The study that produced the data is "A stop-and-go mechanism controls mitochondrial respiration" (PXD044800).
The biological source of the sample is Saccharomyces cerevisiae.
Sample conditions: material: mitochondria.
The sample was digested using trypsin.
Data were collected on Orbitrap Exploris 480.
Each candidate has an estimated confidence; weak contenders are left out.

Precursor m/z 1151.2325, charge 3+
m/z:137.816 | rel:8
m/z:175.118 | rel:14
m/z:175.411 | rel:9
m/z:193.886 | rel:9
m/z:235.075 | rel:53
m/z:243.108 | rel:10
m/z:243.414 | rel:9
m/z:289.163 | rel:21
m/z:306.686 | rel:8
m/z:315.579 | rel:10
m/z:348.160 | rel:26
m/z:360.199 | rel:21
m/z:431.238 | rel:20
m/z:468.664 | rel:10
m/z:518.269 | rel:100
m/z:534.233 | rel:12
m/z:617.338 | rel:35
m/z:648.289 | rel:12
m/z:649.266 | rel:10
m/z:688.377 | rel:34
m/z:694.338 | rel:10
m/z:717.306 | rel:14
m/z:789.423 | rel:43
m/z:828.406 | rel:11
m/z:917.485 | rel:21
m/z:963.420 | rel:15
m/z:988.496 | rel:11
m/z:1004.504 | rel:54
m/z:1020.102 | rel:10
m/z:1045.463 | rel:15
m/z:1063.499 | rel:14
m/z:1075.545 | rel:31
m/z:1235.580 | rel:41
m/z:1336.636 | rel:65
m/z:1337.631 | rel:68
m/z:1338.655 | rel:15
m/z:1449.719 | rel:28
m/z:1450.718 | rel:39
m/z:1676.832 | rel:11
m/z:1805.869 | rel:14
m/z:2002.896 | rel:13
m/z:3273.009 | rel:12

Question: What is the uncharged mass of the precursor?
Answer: The calculation (m/z − 1.00728) × 3 returns 3450.676 Da.

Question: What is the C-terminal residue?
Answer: Arginine (R)

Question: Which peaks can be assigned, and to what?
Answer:
- y1, 175.12
- y2, 289.16
- y3, 360.20
- y4, 431.24
- y5, 518.27
- y6, 617.34
- y7, 688.38
- y8, 789.42
- y9, 917.49
- y10, 1004.50
- y11, 1075.55
- y12, 1235.58
- y13, 1336.64
- y14, 1449.72
- y16, 1676.83
- b2, 235.08
- b3, 348.16
- b4, 534.23
- b5, 648.29
- b8, 963.42
- y27-H2O++, 1450.72
- b6-H2O, 717.31
- b9-NH3, 1045.46
- internal QN, 243.11
- y13 isotope, 1337.63

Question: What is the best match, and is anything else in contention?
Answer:
1. SM[Oxidation]IWNSDLVETLELQNLLTC[Carbamidomethyl]ASQTAVSAANR (99%)